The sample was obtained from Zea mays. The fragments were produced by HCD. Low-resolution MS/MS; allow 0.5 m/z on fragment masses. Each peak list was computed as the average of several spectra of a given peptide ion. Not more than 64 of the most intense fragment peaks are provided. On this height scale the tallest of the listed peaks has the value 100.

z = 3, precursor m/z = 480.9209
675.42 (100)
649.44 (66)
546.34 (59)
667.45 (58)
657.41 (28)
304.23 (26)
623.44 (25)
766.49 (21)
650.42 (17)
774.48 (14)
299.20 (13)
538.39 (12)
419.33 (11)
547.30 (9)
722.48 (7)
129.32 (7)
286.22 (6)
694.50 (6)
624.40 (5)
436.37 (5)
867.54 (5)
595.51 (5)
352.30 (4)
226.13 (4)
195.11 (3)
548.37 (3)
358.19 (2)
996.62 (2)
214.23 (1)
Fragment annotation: 304.23 = y2 +ER, 546.34 = y4 +EL, 675.42 = y5 +E, 774.48 = y6 +V, 419.33 = b3 +YRV, 667.45 = b5 +FT, 766.49 = b6 +V, 286.22 = y2-H2O, 657.41 = y5-H2O, 649.44 = b5-H2O, 538.39 = a4, 867.54 = a7, 547.30 = y4 M+1, 650.42 = b5-H2O M+1
Sequence: YRVFTVEELER [0.99]
PTMs: none; Matched intensity: 82%; Bonds covered: 5 of 10; Order not fixed by the main ion series: Y1-V3, F4-T5, E8-L9, E10-R11